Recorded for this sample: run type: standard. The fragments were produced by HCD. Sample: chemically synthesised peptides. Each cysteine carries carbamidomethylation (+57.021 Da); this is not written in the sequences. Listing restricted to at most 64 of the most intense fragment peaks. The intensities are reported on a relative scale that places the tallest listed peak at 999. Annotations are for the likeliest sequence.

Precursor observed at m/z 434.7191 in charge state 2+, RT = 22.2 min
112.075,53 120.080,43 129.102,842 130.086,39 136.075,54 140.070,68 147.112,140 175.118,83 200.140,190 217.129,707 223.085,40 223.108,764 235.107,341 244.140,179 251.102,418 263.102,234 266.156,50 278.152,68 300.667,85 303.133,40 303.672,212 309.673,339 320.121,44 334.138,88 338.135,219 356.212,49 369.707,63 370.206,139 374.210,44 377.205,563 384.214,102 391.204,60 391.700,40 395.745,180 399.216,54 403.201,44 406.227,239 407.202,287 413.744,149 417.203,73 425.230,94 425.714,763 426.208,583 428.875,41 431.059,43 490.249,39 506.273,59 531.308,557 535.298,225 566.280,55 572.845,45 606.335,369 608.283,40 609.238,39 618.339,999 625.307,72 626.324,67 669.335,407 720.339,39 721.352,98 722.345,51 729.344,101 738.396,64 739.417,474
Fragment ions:
* 147.112 = y1
* 531.308 = y4
* 266.156 = y4(2+)
* 618.339 = y5
* 309.673 = y5(2+)
* 391.204 = y6(2+)
* 251.102 = b2
* 338.135 = b3
* 129.102 = y1-18
* 130.086 = y1-17
* 300.667 = y5-18(2+)
* 320.121 = b3-18
* 223.108 = a2
* 425.714 = p-18(2+)
* 426.208 = p-17(2+)
* 136.075 = imm. Y
Rank 1: SYSPMRK (0.90)
Mods: none; Chemical formula: C37H61N11O11S; Intensity explained: 47%; Measured neutral mass: 867.424 Da; Order not fixed by the main ion series: P4-R6